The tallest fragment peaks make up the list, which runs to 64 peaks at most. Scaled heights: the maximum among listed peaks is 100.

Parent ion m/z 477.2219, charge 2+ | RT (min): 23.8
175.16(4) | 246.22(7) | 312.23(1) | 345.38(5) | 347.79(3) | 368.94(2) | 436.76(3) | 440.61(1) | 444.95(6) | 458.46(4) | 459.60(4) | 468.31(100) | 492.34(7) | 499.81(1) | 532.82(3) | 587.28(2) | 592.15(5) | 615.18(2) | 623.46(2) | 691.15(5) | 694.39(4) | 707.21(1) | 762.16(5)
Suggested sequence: QMAMM(+15.99)VAR
Confidence: 80%
Other contenders: QMAM(+15.99)MVAR (15%)
Ions assigned, assuming the first: 175.16 -> y1 | 246.22 -> y2 | 345.38 -> y3 | 347.79 -> y6^2+ | 468.31 -> precursor-H2O^2+ | 492.34 -> y4 | 623.46 -> y5 | 694.39 -> y6

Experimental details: The sample is from Magallana gigas. Sample conditions: material: gill mitochondria. Digestion was done with trypsin. Fragment ions were generated by CID. Fragments were measured at unit resolution, so match them within 0.5 m/z.